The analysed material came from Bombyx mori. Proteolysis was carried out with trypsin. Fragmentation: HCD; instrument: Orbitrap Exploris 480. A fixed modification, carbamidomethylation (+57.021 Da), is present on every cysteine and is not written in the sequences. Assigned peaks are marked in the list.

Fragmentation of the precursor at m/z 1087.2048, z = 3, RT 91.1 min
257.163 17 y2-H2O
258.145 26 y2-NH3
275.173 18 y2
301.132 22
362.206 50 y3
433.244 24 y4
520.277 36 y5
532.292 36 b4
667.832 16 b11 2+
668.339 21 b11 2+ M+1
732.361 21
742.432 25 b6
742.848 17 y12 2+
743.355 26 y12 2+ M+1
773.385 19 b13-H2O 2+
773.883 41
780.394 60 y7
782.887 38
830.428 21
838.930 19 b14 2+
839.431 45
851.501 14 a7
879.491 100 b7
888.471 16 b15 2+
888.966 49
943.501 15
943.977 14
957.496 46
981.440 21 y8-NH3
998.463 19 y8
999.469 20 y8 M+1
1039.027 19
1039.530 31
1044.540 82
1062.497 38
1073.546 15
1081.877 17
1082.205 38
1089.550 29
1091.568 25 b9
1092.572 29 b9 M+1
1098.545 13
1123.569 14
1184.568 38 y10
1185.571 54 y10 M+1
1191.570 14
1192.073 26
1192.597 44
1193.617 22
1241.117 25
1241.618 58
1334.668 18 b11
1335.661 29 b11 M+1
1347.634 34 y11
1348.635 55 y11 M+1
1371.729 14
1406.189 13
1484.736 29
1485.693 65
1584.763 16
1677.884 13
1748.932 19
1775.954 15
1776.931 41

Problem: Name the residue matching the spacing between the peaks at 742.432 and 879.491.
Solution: A difference of 137.059 is observed; it matches histidine (H), residue mass 137.059.

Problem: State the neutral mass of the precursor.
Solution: With 1.00728 as the proton mass, (m/z − 1.00728) × 3 = 3258.593 Da.

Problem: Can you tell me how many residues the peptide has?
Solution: 27 residues in total.

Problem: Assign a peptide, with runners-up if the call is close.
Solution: {"FRVEPLHPDQDQTLVHYSVW[Dioxidation]PYSASQK": 0.90}